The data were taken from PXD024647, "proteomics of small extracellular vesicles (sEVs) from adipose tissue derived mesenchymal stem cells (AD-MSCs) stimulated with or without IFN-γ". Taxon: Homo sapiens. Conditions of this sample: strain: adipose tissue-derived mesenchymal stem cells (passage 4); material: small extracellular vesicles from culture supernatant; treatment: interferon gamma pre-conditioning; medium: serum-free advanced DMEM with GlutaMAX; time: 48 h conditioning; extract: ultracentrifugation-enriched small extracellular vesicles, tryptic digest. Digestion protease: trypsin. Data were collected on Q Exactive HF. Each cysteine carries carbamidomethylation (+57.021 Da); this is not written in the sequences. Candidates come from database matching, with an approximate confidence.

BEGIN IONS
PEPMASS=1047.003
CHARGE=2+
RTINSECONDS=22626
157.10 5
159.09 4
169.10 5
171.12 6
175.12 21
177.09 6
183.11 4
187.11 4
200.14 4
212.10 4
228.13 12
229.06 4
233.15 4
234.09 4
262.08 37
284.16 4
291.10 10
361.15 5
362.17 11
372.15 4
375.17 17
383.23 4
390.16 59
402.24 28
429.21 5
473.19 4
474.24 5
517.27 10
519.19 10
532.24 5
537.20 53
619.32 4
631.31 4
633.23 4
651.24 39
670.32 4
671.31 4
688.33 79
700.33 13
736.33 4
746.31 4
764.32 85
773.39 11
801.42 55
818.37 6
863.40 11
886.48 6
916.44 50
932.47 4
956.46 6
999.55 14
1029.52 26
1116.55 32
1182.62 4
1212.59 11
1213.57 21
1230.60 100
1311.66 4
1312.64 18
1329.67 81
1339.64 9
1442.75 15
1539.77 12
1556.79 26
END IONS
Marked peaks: 175.12 y1, 402.24 y3, 517.27 y4, 631.31 y5, 688.33 y6, 801.42 y7, 916.44 y8, 1029.52 y9, 1116.55 y10, 1230.60 y11, 1329.67 y12, 1442.75 y13, 1556.79 y14, 291.10 b2, 390.16 b3, 537.20 b4, 651.24 b5, 764.32 b6, 670.32 y6-H2O, 671.31 y6-NH3, 1212.59 y11-H2O, 1213.57 y11-NH3, 1311.66 y12-H2O, 1312.64 y12-NH3, 1539.77 y14-NH3, 372.15 b3-H2O, 519.19 b4-H2O, 633.23 b5-H2O, 700.33 b6-CH4SO, 746.31 b6-H2O, 362.17 a3, 736.33 a6, 200.14 int. NL-CO, 228.13 int. NL, 234.09 int. M[+15.9949]N-CO, 262.08 int. M[+15.9949]N, 361.15 int. VM[+15.9949]N, 375.17 int. M[+15.9949]NL
Proposed peptide: [+27.9949]-DFVM[+15.9949]NLVNSLDIGNDNIR - 90%
Elemental formula: C88H141N25O32S
Theoretical neutral mass: 2091.9895 Da
Bonds covered: 15 of 17
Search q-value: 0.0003
From protein: Collagen alpha-3(VI) chain (COL6A3, P12111)
Protein positions: 660-677
Neutral mass: 2091.991 Da
Residues the ladder does not order: D1-F2, N16-I17